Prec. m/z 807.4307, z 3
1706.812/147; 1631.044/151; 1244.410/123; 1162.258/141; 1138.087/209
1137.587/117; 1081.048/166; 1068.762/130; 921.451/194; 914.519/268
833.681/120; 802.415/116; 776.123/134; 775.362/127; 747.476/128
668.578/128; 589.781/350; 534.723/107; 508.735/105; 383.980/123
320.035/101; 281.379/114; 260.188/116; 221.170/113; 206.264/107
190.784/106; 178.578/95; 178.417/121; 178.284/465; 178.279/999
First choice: HRGEVVGADEQISKPEISDLIK, probability 90%
Modifications: none; Precursor error: -0.2 ppm; Bonds covered: 6 of 21; From protein: Chemotaxis protein CheV (cheV, P37599); Residues: 274-295; Organism: Bacillus subtilis
Fragment assignments: b11++ (589.781), y8+ (914.519), b21++ isotope (1138.087), b9+ (921.451), b20++ (1081.048), b21++ (1137.587), b15++ (802.415)

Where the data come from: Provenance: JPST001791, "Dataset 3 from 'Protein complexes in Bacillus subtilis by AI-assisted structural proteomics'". The sample analysed here came from Bacillus subtilis subsp. subtilis str. 168. The sample: strain: 168; material: cells, soluble proteome; treatment: in-cell crosslinking with DSSO; extract: crosslinked peptides enriched by cation exchange and size exclusion chromatography. The digest was prepared with trypsin. Spectrometer: Orbitrap Fusion Lumos.